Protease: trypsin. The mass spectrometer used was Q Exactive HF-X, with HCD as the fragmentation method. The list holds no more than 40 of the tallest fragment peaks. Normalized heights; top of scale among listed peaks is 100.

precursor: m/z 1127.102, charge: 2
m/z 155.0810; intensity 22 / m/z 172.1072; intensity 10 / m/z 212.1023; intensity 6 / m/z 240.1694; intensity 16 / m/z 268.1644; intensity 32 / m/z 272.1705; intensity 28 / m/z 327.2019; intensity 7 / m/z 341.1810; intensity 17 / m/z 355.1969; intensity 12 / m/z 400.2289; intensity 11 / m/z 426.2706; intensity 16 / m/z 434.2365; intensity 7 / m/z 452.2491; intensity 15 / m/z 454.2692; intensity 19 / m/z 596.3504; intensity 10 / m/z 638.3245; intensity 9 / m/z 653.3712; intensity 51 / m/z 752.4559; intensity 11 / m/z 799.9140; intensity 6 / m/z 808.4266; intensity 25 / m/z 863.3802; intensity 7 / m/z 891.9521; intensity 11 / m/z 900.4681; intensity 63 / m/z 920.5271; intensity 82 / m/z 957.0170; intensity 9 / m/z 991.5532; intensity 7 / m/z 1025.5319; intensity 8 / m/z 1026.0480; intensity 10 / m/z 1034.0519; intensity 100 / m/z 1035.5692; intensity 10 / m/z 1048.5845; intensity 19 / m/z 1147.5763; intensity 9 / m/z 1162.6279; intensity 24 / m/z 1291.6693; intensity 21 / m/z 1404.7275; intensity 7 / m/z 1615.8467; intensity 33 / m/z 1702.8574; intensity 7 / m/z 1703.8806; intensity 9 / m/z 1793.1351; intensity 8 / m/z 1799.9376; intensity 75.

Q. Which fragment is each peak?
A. int. PG 155.0810; int. PN 212.1023; int. PGL 268.1644; y(2) 272.1705; b(4) 341.1810; int. SPGL 355.1969; y(3) 400.2289; a(5) 426.2706; int. PGLPS 452.2491; b(5) 454.2692; y(5) 596.3504; y(6) 653.3712; y(16)-NH3++ 799.9140; y(16)++ 808.4266; y(18)-NH3++ 891.9521; y(18)++ 900.4681; y(9) 920.5271; y(19)++ 957.0170; y(21)-NH3++ 1025.5319; y(21)++ 1034.0519; y(11) 1048.5845; y(12) 1162.6279; y(13) 1291.6693; y(16) 1615.8467; y(18) 1799.9376

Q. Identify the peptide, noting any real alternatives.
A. VSPGLPSPNLENGAPAVGPVQPR 99%

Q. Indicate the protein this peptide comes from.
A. LIM domain-containing protein 1 (LIMD1, Q9UGP4), residues 271 to 293.

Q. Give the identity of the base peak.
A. The ion observed at m/z 1034.0519 is y(21)++. It represents the last 21 residues (PGLPSPNLENGAPAVGPVQPR), charge 2+.